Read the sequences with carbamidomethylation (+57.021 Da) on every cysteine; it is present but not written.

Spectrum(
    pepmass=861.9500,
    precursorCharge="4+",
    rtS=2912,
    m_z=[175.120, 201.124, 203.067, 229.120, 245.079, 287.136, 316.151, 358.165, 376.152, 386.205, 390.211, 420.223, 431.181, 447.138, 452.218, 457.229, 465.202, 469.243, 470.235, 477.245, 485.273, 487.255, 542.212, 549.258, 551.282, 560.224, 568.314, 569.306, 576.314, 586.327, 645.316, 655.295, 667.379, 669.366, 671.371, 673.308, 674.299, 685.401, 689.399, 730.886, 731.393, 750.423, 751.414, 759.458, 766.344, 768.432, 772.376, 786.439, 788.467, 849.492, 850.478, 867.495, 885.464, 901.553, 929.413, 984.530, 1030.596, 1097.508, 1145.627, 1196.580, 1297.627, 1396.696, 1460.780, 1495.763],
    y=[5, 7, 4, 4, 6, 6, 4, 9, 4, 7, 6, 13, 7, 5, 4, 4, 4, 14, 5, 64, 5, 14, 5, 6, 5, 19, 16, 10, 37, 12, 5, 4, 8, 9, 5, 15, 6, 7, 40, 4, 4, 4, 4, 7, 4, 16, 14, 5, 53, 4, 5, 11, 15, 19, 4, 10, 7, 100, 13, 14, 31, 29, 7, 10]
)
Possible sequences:
- TKMKEIAEAYLGKTVTNAVVTVPAYFNDSQR	good
Elemental formula: C153H246N40O48S; Backbone bonds with an ion: 9 of 30; Protein match: Heat shock cognate 71 kDa protein (HSPA8, P11142); Observed mass: 3443.771 Da; Residues the ladder does not order: T1-A18, P23-A24, F26-D28, S29-Q30
Identified fragments: 175.12: y1; 287.14: internal TNA; 386.21: internal VTNA; 390.21: y3; 549.26: y9++; 750.42: b21+++; 766.34: y6; 929.41: y7; 984.53: b9-H2O; 1097.51: y9; 1196.58: y10; 1297.63: y11; 1396.70: y12; 1495.76: y13

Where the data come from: The sample was obtained from Homo sapiens. Fragmented using HCD.